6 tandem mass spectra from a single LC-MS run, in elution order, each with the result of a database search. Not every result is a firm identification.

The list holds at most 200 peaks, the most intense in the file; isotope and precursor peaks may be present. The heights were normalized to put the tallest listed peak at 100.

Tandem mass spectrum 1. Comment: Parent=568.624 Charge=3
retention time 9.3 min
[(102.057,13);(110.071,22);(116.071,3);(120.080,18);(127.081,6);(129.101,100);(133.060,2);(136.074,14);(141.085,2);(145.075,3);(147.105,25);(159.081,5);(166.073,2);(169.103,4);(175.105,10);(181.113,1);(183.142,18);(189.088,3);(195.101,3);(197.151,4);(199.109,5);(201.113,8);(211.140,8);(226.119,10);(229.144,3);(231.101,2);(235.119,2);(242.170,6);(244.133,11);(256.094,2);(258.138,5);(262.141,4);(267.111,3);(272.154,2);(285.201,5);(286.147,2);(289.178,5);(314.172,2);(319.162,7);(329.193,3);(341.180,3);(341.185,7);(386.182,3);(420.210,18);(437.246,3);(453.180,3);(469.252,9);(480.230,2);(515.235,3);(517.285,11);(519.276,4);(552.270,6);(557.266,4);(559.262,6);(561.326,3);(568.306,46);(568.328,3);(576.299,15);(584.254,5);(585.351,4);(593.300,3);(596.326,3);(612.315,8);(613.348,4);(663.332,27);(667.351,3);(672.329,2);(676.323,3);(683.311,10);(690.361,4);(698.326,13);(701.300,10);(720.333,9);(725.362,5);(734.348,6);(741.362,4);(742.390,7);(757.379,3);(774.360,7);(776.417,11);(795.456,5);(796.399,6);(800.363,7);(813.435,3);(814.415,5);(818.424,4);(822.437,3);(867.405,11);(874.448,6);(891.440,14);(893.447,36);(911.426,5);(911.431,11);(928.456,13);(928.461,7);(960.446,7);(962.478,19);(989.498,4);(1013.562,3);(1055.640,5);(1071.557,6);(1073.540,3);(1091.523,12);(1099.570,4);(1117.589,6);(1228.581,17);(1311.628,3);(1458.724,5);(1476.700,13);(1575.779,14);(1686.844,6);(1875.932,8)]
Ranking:
#1 KVFTHEADLSGVTGDK | 99%
Modifications: none
Fragment ions:
102.057,immonium E
110.071,immonium H
120.080,immonium F
262.141,y2
319.162,y3
386.182,internal FTH
420.210,y4
519.276,y5
576.299,y6
585.351,a5
593.300,b11++
596.326,b5-NH3
613.348,b5
663.332,y7
725.362,b6-NH3
742.390,b6
776.417,y8
796.399,b7-NH3
813.435,b7
891.440,y9
911.426,b8-NH3
928.456,b8
962.478,y10
1091.523,y11
1228.581,y12
1311.628,y13-H2O
1476.700,y14
1575.779,y15

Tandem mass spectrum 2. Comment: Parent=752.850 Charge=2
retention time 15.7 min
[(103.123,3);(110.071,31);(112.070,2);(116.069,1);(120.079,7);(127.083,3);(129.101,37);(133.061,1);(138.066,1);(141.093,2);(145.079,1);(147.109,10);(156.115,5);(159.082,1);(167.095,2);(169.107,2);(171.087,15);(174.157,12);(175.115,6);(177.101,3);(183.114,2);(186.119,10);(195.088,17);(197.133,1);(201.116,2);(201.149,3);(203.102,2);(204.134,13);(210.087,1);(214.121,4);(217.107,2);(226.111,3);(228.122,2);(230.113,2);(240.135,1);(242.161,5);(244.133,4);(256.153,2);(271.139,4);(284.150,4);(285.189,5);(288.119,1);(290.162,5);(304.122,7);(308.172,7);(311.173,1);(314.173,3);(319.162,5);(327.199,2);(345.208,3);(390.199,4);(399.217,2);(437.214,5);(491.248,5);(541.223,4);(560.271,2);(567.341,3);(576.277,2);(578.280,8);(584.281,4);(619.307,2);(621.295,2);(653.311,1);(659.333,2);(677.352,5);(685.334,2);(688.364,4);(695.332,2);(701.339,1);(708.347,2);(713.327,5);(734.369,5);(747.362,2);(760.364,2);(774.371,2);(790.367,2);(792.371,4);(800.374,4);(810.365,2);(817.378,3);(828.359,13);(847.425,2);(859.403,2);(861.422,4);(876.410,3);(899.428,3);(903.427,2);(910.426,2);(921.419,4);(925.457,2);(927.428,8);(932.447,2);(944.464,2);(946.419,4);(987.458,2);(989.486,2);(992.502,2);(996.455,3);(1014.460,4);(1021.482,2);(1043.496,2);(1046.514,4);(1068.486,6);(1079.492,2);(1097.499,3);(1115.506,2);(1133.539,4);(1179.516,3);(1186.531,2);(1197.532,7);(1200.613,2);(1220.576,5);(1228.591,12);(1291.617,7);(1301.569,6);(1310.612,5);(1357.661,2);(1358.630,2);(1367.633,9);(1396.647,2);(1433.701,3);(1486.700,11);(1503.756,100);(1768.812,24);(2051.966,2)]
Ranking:
#1 HGIEFEDVSTADGK | 99%
Modifications: none
Fragment ions:
110.071,immonium H
120.079,immonium F
129.101,y1-H2O
167.095,a2
195.088,b2
204.134,y2
288.119,internal TAD
290.162,b3-H2O
308.172,b3
319.162,y3
390.199,y4
437.214,b4
491.248,y5
560.271,y6-H2O
578.280,y6
584.281,b5
659.333,y7-H2O
677.352,y7
685.334,a6
713.327,b6
774.371,y8-H2O
792.371,y8
828.359,b7
899.428,a8
921.419,y9
927.428,b8
996.455,b9-H2O
1014.460,b9
1068.486,y10
1097.499,b10-H2O
1115.506,b10
1179.516,y11-H2O
1186.531,b11
1197.532,y11
1301.569,b12
1310.612,y12
1367.633,y13

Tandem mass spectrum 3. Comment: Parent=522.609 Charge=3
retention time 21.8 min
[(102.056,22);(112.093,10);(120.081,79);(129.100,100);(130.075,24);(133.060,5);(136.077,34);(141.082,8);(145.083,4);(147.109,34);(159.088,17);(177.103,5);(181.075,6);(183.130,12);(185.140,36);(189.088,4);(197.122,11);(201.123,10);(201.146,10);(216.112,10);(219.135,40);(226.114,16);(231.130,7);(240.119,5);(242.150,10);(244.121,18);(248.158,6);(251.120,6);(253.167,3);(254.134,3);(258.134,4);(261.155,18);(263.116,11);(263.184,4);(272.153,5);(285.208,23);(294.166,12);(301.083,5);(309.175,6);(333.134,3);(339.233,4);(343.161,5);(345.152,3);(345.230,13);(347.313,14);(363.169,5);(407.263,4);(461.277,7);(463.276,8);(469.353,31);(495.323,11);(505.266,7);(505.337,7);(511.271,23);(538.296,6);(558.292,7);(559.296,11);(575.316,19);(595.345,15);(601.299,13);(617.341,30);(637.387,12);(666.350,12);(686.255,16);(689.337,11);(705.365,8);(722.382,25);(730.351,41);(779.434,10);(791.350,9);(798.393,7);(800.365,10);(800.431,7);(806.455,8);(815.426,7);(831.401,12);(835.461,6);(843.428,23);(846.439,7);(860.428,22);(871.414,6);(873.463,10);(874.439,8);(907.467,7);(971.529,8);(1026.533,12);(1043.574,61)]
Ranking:
#1 KPIM(+15.99)DEIFNTVNK selected as M+1 | 65%
#2 KP(+15.99)IMDEIFNTVNK selected as M+1 | 35%
Fragment ions for the first candidate:
102.056,immonium E
120.081,immonium F
261.155,y2
339.233,b3
461.277,y4
558.292,y5-NH3
559.296,y5-NH3 isotope
575.316,y5
601.299,b5
705.365,y6-NH3
722.382,y6
730.351,b6
779.434,b7-CH4SO
835.461,y7
843.428,b7

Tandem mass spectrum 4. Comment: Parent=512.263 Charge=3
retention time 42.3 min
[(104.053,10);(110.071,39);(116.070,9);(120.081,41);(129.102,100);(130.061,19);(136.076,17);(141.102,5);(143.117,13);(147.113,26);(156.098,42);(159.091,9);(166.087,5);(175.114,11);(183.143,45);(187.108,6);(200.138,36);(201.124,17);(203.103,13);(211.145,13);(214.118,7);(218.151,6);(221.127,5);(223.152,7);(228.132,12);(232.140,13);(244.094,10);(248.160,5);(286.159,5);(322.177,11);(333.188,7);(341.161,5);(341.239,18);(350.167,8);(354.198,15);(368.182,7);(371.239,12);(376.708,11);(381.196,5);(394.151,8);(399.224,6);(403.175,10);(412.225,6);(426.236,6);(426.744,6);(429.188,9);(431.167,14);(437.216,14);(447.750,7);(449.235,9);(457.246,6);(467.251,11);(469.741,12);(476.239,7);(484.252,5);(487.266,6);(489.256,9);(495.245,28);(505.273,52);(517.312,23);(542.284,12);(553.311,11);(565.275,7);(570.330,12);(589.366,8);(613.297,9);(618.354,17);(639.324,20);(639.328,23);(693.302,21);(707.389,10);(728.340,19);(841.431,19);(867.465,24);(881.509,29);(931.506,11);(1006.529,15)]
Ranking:
#1 NIVNTMNELATTGR selected as M+1 | 85%
Modifications: none
Fragment ions:
104.053,immonium M
200.138,a2
228.132,b2
232.140,y2
333.188,y3
487.266,y5-H2O
505.273,y5
542.284,b5
618.354,y6

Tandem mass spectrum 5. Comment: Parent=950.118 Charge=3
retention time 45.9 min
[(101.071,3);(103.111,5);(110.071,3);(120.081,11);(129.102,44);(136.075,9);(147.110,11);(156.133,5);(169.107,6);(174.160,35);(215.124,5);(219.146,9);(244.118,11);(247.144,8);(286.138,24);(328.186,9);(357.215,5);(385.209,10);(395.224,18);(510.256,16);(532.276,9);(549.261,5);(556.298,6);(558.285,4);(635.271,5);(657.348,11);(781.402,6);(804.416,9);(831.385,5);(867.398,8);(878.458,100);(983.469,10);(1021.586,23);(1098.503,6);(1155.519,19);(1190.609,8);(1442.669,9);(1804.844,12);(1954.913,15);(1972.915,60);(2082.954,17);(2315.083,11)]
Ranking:
#1 GDIVFVDQPAGTGFSTVGDSDYDKDLK selected as M+2 | 90%
Modifications: none
Fragment ions:
101.071,immonium Q
120.081,immonium F
129.102,y1-H2O
136.075,immonium Y
147.110,y1
247.144,internal VF
286.138,b3
328.186,internal DIV
357.215,y3-H2O
385.209,b4
532.276,b5
781.402,y6
983.469,y8
1098.503,y9
1155.519,y10
1442.669,y13
1804.844,y17
1954.913,y19-H2O
1972.915,y19
2082.954,y20-H2O
2315.083,y22

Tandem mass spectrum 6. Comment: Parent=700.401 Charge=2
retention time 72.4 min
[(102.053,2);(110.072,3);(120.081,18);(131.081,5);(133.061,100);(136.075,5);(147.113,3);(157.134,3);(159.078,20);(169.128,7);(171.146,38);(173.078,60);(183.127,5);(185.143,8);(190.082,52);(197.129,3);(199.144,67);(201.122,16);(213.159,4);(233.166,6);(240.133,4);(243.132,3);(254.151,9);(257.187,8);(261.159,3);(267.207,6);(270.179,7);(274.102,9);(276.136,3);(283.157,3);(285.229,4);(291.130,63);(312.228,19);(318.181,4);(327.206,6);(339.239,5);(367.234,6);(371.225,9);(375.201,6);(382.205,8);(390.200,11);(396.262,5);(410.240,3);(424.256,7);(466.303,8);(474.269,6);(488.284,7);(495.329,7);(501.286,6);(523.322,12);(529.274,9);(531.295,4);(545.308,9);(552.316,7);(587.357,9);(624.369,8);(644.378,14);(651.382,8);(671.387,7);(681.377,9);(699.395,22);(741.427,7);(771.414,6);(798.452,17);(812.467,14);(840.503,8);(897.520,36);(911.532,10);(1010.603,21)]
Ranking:
#1 VVIFGAGPVGLVTGN | 99%
Modifications: none
Fragment ions:
120.081,immonium F
131.081,internal TG-CO
133.061,y1
159.078,internal TG
190.082,y2
197.129,internal PV
199.144,b2
201.122,internal VT
213.159,internal VI
233.166,internal IF-CO
254.151,internal GPV
261.159,internal IF
270.179,internal VGL
274.102,y3-NH3
276.136,internal FGA
291.130,y3
312.228,b3
318.181,internal IFG
367.234,internal PVGL
390.200,y4
466.303,internal PVGLV
587.357,b6
644.378,b7
741.427,b8
840.503,b9
897.520,b10
1010.603,b11

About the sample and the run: Digestion protease: trypsin.